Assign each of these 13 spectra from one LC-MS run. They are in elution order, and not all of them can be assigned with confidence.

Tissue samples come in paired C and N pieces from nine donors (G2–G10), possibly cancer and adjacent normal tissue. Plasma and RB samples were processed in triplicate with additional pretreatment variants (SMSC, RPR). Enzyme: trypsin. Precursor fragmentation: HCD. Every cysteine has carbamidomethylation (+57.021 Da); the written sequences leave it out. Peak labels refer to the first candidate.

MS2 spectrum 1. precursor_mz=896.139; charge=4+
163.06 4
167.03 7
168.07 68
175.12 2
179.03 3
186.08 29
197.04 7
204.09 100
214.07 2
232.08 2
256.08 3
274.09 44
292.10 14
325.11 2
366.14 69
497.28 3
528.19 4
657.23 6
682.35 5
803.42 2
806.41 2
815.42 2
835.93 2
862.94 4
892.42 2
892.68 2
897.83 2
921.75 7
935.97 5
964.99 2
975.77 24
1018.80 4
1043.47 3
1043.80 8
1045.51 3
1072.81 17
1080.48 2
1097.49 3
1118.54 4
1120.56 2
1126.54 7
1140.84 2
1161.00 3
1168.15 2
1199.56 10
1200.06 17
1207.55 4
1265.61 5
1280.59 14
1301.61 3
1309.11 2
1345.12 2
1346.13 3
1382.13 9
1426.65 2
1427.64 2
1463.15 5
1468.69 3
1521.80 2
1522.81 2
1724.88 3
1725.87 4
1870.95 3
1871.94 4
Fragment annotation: 175.12 y1, 682.35 y6, 1265.61 y12, 168.07 HexNAc-2H2O, 186.08 HexNAc-H2O, 204.09 HexNAc, 274.09 NeuAc-H2O, 292.10 NeuAc, 366.14 HexHexNAc, 528.19 Hex2HexNAc, 657.23 HexHexNAcNeuAc, 862.94 Y1^2, 935.97 Y1+Fuc^2, 1045.51 Y3^2, 1126.54 Y4^2, 1207.55 Y5^2, 1521.80 Y0, 1724.88 Y1, 1870.95 Y1+Fuc, 1522.81 Y0 iso1, 1871.94 Y1+Fuc iso1
Hits:
* KKPN[Glycan:HexNAc4Hex5Fuc1NeuAc1]ATAEPTPPDR (90%)
Modified residues: an N-glycan of composition HexNAc4Hex5Fuc1NeuAc1 on N4
Observed mass: 3580.527 Da

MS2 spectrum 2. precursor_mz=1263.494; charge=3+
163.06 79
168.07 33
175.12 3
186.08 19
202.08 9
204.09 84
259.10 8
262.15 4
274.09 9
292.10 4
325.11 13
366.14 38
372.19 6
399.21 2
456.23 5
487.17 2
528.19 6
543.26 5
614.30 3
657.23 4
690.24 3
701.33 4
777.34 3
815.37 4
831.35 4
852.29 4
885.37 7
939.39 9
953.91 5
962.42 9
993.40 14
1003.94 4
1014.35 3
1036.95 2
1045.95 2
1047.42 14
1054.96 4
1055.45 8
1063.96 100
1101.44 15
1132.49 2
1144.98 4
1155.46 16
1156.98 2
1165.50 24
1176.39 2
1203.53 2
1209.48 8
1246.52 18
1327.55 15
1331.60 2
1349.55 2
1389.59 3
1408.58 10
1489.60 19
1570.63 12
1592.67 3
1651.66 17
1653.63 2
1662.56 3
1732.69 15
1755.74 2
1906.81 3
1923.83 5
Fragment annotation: 175.12 y1, 262.15 y2, 399.21 y3, 456.23 y4, 543.26 y5, 614.30 y6, 701.33 y7, 815.37 y8, 1389.59 y13, 202.08 b2, 259.10 b3, 372.19 b4, 1732.69 b17-17, 168.07 HexNAc-2H2O, 186.08 HexNAc-H2O, 204.09 HexNAc, 366.14 HexHexNAc, 528.19 Hex2HexNAc, 777.34 Y2^3, 831.35 Y3^3, 885.37 Y4^3, 939.39 Y5^3, 962.42 Y0^2, 1063.96 Y1^2, 1165.50 Y2^2, 1246.52 Y3^2, 1327.55 Y4^2, 1408.58 Y5^2, 1923.83 Y0
Hits:
* NSGLYTCQANNSASGHSR plus an N-glycan near 1865 Da; its composition is open (90%)
Observed mass: 3787.460 Da

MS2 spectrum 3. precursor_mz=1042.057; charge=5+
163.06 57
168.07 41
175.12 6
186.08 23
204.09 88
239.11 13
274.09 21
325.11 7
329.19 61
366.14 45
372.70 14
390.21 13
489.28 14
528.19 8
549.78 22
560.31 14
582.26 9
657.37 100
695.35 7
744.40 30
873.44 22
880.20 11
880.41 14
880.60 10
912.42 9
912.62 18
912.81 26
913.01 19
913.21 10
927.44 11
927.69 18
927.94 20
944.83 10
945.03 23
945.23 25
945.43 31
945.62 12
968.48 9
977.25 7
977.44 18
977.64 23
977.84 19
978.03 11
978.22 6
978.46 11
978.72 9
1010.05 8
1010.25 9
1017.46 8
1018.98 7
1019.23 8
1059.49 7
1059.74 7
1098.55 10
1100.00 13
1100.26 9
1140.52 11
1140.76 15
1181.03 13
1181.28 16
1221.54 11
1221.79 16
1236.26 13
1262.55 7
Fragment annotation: 175.12 y1, 390.21 y3, 489.28 y4, 560.31 y5, 657.37 y6, 329.19 y6^2, 744.40 y7, 372.70 y7^2, 873.44 y8, 1098.55 y10, 549.78 y10^2, 239.11 b2, 582.26 b5, 695.35 b6, 968.48 b9, 168.07 HexNAc-2H2O, 186.08 HexNAc-H2O, 204.09 HexNAc, 366.14 HexHexNAc, 528.19 Hex2HexNAc, 927.44 Y1^4, 978.22 Y2^4, 1236.26 Y1^3, 927.69 Y1^4 iso1, 927.94 Y1^4 iso2
Hits:
* HTSQQITTAPSTNHSTIHSTSTSPQESPAVSQR, glycosylated (about 1703 Da of glycan, composition uncertain) (90%)
Observed mass: 5205.249 Da

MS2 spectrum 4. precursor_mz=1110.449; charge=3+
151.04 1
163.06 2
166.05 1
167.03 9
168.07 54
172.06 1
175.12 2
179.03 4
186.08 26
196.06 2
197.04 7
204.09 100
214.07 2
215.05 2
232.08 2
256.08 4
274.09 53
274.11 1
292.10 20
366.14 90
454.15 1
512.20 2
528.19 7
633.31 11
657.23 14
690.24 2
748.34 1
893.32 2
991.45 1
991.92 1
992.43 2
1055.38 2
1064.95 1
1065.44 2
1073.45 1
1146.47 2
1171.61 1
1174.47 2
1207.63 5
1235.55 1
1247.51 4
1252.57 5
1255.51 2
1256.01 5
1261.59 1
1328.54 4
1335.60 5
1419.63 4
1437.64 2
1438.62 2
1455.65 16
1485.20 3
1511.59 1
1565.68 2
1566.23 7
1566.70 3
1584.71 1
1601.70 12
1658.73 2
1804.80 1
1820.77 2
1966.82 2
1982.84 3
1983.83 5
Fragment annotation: 175.12 y1, 633.31 y5, 748.34 y6, 991.45 y9, 168.07 HexNAc-2H2O, 186.08 HexNAc-H2O, 204.09 HexNAc, 366.14 HexHexNAc, 512.20 HexHexNAcFuc, 528.19 Hex2HexNAc, 991.92 Y4^2, 1252.57 Y0, 1455.65 Y1, 1601.70 Y1+Fuc, 1658.73 Y2, 1804.80 Y2+Fuc, 1820.77 Y3, 1982.84 Y4, 992.43 Y4^2 iso1, 1983.83 Y4 iso1
Hits:
* NFTAADWGQSR plus an N-glycan near 2077 Da; its composition is open (90%)
Observed mass: 3328.325 Da

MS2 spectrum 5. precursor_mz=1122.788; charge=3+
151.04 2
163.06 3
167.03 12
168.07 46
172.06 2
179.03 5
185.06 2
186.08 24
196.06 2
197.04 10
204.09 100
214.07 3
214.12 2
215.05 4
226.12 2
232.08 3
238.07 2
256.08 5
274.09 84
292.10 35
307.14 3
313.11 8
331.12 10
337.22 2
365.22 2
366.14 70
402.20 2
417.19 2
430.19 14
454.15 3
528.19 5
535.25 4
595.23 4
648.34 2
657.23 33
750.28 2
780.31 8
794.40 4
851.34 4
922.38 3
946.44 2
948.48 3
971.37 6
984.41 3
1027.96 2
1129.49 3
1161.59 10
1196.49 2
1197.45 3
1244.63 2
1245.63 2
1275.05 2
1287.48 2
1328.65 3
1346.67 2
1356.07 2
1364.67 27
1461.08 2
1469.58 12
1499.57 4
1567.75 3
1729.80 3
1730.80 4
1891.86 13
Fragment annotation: 535.25 y4, 648.34 y5, 948.48 y8, 214.12 b2, 168.07 HexNAc-2H2O, 186.08 HexNAc-H2O, 204.09 HexNAc, 274.09 NeuAc-H2O, 292.10 NeuAc, 366.14 HexHexNAc, 528.19 Hex2HexNAc, 657.23 HexHexNAcNeuAc, 946.44 Y4^2, 1161.59 Y0, 1364.67 Y1, 1567.75 Y2, 1729.80 Y3, 1891.86 Y4, 1730.80 Y3 iso1
Hits:
* N[Glycan:HexNAc4Hex5NeuAc2]VTAQICIDK (90%)
Modified residues: an N-glycan of composition HexNAc4Hex5NeuAc2 on N1
Observed mass: 3365.342 Da

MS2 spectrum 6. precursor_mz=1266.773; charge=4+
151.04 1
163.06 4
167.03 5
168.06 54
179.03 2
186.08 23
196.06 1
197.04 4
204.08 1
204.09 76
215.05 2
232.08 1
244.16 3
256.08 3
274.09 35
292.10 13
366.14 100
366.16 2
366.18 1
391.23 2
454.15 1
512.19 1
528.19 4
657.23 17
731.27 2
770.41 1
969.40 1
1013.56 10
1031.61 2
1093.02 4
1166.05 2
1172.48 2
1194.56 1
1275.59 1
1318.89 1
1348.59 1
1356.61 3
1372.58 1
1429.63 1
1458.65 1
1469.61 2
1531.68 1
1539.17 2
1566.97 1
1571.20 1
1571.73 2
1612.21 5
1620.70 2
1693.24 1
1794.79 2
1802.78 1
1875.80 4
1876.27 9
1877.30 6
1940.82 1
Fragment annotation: nothing assigned
Hits: unknown
Observed mass: 5063.063 Da

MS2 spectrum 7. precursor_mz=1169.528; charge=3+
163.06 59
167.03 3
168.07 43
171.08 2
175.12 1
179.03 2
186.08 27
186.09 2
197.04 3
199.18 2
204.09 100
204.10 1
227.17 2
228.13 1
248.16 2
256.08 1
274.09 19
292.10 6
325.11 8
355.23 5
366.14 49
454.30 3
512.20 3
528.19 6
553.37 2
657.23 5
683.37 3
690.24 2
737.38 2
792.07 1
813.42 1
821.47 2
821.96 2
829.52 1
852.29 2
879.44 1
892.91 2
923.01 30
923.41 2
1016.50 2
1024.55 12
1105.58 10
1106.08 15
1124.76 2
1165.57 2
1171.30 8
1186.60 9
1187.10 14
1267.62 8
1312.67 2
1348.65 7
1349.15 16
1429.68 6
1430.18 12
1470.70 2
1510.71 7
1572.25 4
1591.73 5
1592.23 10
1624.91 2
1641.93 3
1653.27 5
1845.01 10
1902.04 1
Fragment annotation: 248.16 y2, 813.42 y7, 227.17 b2, 355.23 b3, 454.30 b4, 553.37 b5, 829.52 b7, 199.18 a2, 168.07 HexNAc-2H2O, 186.08 HexNAc-H2O, 204.09 HexNAc, 366.14 HexHexNAc, 528.19 Hex2HexNAc, 683.37 Y2^3, 737.38 Y3^3, 821.47 Y0^2, 923.01 Y1^2, 1024.55 Y2^2, 1105.58 Y3^2, 1186.60 Y4^2, 1267.62 Y5^2, 1641.93 Y0, 1845.01 Y1, 228.13 internal QV, 1106.08 Y3^2 iso1, 1187.10 Y4^2 iso1
Hits:
* LLQVVYLHSNNITK, glycosylated (about 1865 Da of glycan, composition uncertain) (90%)
Observed mass: 3505.562 Da

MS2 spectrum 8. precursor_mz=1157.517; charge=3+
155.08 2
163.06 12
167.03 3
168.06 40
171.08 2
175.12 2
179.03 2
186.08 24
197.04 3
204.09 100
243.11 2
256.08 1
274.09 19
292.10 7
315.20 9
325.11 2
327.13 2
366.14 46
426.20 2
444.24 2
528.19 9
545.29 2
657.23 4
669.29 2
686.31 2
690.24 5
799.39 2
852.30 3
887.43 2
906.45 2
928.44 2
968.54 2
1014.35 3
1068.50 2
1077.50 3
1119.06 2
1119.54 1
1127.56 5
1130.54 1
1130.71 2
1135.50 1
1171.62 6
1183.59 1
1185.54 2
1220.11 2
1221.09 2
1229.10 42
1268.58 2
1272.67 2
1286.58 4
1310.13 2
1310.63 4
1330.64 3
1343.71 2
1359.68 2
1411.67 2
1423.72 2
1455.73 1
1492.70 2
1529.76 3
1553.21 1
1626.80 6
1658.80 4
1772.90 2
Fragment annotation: 315.20 y3, 444.24 y4, 545.29 y5, 968.54 y9, 1455.73 y14, 686.31 b7, 799.39 b8, 928.44 b9, 1185.54 b12, 1286.58 b13, 327.13 b4-18, 426.20 b5-18, 669.29 b7-17, 1268.58 b13-18, 168.06 HexNAc-2H2O, 186.08 HexNAc-H2O, 204.09 HexNAc, 366.14 HexHexNAc, 528.19 Hex2HexNAc, 887.43 Y2^3, 1127.56 Y0^2, 1229.10 Y1^2, 1330.64 Y2^2, 1411.67 Y3^2, 1492.70 Y4^2, 243.11 internal NQ
Hits:
* ADGTVNQIEGEATPVNLTEPAK carrying about 1216 Da of N-glycan of unsettled composition (90%)
Observed mass: 3469.529 Da

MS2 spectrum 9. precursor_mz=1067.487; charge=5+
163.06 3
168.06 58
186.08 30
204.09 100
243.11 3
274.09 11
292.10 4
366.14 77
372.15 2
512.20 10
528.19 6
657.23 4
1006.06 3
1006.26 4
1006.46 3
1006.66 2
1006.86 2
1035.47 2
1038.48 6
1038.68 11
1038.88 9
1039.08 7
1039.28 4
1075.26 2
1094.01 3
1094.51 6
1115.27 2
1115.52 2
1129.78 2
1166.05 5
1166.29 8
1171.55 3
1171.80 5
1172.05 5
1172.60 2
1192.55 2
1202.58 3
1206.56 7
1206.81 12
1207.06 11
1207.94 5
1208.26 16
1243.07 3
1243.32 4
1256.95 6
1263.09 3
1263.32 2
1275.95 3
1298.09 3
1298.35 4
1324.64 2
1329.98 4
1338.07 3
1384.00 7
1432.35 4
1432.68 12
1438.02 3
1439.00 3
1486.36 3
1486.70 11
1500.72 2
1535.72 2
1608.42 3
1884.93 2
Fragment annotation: nothing assigned
Hits: no reliable match
Observed mass: 5332.399 Da

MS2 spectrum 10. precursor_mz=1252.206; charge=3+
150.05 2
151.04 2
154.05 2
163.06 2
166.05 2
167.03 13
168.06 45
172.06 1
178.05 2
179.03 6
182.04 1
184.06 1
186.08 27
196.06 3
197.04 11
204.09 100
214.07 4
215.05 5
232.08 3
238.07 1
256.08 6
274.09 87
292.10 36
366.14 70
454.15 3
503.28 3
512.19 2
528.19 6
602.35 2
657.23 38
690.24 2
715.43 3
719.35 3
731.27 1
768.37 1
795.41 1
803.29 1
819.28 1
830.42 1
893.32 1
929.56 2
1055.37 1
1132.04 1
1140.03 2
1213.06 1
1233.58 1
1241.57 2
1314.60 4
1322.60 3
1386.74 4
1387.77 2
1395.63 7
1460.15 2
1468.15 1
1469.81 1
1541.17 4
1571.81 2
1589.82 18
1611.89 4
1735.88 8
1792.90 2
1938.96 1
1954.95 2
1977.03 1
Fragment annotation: 503.28 y4, 602.35 y5, 715.43 y6, 929.56 y8, 768.37 b7-17, 168.06 HexNAc-2H2O, 186.08 HexNAc-H2O, 204.09 HexNAc, 274.09 NeuAc-H2O, 292.10 NeuAc, 366.14 HexHexNAc, 512.19 HexHexNAcFuc, 528.19 Hex2HexNAc, 657.23 HexHexNAcNeuAc, 795.41 Y1^2, 1140.03 Y5^2, 1386.74 Y0, 1589.82 Y1, 1735.88 Y1+Fuc, 1792.90 Y2, 1938.96 Y2+Fuc, 1954.95 Y3
Hits:
* EVNDTLLVNELK, glycosylated (about 2368 Da of glycan, composition uncertain) (90%)
Observed mass: 3753.596 Da

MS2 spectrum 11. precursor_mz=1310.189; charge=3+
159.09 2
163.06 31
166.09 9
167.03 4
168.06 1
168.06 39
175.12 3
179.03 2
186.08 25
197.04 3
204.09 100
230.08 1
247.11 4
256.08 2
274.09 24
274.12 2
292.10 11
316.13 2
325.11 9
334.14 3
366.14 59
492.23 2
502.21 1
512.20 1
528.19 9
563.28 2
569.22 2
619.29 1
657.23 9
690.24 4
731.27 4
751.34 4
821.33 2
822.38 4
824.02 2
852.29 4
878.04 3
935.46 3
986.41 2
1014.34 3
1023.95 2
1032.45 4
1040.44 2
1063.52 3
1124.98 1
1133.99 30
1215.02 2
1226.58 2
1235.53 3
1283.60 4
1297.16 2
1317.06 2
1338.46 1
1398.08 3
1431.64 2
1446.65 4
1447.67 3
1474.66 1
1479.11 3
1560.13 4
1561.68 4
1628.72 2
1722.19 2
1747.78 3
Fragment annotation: 175.12 y1, 619.29 y6, 247.11 b2, 334.14 b3, 821.33 b6, 316.13 b3-18, 502.21 b4-18, 168.06 HexNAc-2H2O, 186.08 HexNAc-H2O, 204.09 HexNAc, 366.14 HexHexNAc, 528.19 Hex2HexNAc, 824.02 Y2^3, 878.04 Y3^3, 1032.45 Y0^2, 1133.99 Y1^2, 1235.53 Y2^2, 274.12 internal SW, 159.09 imm(W)
Hits:
* VM[Oxidation]SWWDYGYQIAGMANR with an N-glycan of about 1865 Da, composition not settled (90%)
Observed mass: 3927.545 Da

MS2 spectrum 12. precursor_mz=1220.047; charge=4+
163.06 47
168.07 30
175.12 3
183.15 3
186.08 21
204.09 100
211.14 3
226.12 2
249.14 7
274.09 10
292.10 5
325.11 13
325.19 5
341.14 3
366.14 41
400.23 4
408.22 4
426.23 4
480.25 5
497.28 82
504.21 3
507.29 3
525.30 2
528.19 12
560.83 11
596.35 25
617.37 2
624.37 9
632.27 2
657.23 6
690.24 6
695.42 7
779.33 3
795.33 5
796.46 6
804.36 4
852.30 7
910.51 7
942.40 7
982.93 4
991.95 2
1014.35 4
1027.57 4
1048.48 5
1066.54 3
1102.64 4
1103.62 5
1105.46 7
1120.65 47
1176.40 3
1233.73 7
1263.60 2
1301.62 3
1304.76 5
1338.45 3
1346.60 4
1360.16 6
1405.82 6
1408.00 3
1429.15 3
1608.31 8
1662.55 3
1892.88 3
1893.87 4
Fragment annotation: nothing assigned
Hits: not identified
Observed mass: 4876.159 Da

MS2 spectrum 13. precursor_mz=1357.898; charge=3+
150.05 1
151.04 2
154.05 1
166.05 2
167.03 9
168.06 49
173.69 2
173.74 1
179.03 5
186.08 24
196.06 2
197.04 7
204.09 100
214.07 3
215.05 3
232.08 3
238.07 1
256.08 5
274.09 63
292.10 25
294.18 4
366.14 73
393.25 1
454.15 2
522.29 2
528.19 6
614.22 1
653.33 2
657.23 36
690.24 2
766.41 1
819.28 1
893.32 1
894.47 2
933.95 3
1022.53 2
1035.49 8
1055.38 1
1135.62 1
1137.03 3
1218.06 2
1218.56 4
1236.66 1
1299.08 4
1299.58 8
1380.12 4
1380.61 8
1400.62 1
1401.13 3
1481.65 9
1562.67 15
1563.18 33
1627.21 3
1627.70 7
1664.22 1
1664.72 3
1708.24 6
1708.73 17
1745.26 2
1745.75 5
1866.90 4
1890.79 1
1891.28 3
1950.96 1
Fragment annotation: 294.18 y2, 393.25 y3, 522.29 y4, 653.33 y5, 766.41 y6, 894.47 y7, 1022.53 y8, 1135.62 y9, 1236.66 y10, 614.22 b6-17, 168.06 HexNAc-2H2O, 186.08 HexNAc-H2O, 204.09 HexNAc, 274.09 NeuAc-H2O, 292.10 NeuAc, 366.14 HexHexNAc, 528.19 Hex2HexNAc, 657.23 HexHexNAcNeuAc, 933.95 Y0^2, 1035.49 Y1^2, 1137.03 Y2^2, 1218.06 Y3^2, 1299.08 Y4^2, 1380.12 Y5^2, 1866.90 Y0, 1218.56 Y3^2 iso1, 1299.58 Y4^2 iso1, 1380.61 Y5^2 iso1
Hits:
* LGACN[Glycan:HexNAc4Hex5NeuAc2]DTLQQLMEVFK (90%)
Modified residues: an N-glycan of composition HexNAc4Hex5NeuAc2 on N5
Observed mass: 4070.672 Da